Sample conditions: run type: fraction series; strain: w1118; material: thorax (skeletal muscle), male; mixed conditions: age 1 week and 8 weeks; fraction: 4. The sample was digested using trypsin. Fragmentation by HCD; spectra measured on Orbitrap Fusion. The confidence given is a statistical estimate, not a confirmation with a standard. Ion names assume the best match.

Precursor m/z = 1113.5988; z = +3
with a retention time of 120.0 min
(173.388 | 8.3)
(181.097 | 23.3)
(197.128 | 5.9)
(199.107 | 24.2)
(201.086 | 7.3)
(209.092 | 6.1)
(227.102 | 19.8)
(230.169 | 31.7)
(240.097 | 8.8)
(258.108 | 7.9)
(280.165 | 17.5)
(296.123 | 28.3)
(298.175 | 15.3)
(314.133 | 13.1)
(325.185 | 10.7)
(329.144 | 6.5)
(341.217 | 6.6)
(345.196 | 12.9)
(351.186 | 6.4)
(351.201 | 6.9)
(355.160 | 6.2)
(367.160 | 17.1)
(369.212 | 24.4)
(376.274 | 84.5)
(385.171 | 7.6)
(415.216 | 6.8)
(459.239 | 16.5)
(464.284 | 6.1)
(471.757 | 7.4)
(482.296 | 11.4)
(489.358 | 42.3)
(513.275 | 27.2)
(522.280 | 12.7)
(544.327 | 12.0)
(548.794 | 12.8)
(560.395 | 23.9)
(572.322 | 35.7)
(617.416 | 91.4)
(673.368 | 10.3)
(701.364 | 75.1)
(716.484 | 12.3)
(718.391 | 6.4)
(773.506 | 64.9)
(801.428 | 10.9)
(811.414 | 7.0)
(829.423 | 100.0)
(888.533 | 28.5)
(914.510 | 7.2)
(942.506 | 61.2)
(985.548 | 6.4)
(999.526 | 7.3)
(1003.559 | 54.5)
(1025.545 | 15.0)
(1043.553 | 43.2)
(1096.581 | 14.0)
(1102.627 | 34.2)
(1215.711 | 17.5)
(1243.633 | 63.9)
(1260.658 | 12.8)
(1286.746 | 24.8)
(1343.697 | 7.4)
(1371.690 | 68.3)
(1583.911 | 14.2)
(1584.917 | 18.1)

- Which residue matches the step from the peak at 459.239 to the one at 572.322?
  gap=113.083; residue=leucine or isoleucine (L/I); residue mass=113.084

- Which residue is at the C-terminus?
  Residue: lysine (K).

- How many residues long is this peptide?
  A total of 28 residues.

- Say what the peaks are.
  376.274 (y1 +K[+229.1629]), 489.358 (y2 +L), 560.395 (y3 +A), 617.416 (y4 +G), 716.484 (y5 +V), 773.506 (y6 +G), 888.533 (y7 +D), 1003.559 (y8 +D), 1102.627 (y9 +V), 1215.711 (y10 +L), 1286.746 (y11 +A), 1583.911 (y14 +PTV), 345.196 (b1 +[+229.1629]-D), 459.239 (b2 +N), 572.322 (b3 +L), 701.364 (b4 +E), 829.423 (b5 +Q), 942.506 (b6 +L), 1043.553 (b7 +T), 1243.633 (b9 +AE), 1371.690 (b10 +Q), 985.548 (y8-H2O), 811.414 (b5-H2O), 1025.545 (b7-H2O), 1096.581 (b8-H2O), 544.327 (a3), 673.368 (a4), 801.428 (a5), 914.510 (a6), 1343.697 (a10), 181.097 (PT-H2O internal), 199.107 (PT internal), 201.086 (AE internal), 209.092 (PE-H2O internal), 227.102 (PE internal), 240.097 (EQ-H2O internal), 258.108 (EQ internal), 280.165 (PTV-H2O internal), 296.123 (PES-H2O internal), 298.175 (PTV internal), 314.133 (PES internal), 329.144 (AEQ internal), 341.217 (VGAL internal), 355.160 (EQP internal), 369.212 (APTV internal), 385.171 (PESA internal), 415.216 (LTAE internal), 482.296 (PTVAL internal), 230.169 (cleaved tag), 1584.917 (y14 13C)

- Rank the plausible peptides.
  {"[+229.1629]-DNLEQLTAEQPESAPTVALVDDGVGALK[+229.1629]": "secure"}